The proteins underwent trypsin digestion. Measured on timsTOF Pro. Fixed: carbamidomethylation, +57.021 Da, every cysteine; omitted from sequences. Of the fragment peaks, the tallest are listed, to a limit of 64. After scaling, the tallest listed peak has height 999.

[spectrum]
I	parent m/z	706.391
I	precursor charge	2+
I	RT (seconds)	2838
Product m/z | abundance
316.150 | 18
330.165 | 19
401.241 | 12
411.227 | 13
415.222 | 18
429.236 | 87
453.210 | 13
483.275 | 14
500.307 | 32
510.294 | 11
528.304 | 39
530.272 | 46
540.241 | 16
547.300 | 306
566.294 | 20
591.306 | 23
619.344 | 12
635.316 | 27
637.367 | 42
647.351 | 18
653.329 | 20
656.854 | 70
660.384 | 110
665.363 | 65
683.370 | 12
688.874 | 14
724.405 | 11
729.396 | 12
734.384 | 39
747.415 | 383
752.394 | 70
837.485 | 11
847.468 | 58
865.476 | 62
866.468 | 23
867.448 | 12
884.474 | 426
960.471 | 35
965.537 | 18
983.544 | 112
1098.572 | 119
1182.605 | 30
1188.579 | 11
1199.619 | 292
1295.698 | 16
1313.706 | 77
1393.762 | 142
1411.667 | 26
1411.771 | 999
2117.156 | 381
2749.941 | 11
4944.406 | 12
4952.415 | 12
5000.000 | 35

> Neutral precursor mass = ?
1410.767 Da, found by subtracting 1.00728 from the m/z and multiplying the difference by 2.

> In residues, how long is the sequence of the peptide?
12 residues in total.

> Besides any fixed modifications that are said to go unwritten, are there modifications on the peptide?
No modifications to list.

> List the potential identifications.
VLTDVHSIPQFR
Posterior probability: 0.99

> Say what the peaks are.
parent 1411.771; y7 884.474; y6 747.415; y4 547.300; y10 1199.619; y9 1098.572; y8 983.544; y5 660.384; b4 429.236; b7 752.394; y11²⁺ 656.854; b6 665.363; b8 865.476; b8-H2O 847.468; y4-NH3 530.272; a6 637.367; b5 528.304; b7-H2O 734.384; a5 500.307; y10-H2O²⁺ 591.306; y7-H2O 866.468; int. LTD 330.165; y8-H2O 965.537; b6-H2O 647.351; int. TDV 316.150; y8-H2O²⁺ 483.275; int. TDVH 453.210; b4-H2O 411.227; y7-NH3 867.448; a4 401.241; a7 724.405; b5-H2O 510.294; a8 837.485

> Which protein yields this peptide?
Uncharacterized protein (XAT740_LOCUS29354, A0A815EER3, Adineta ricciae), residues 717 to 728; number of other genes with the same peptide: 9.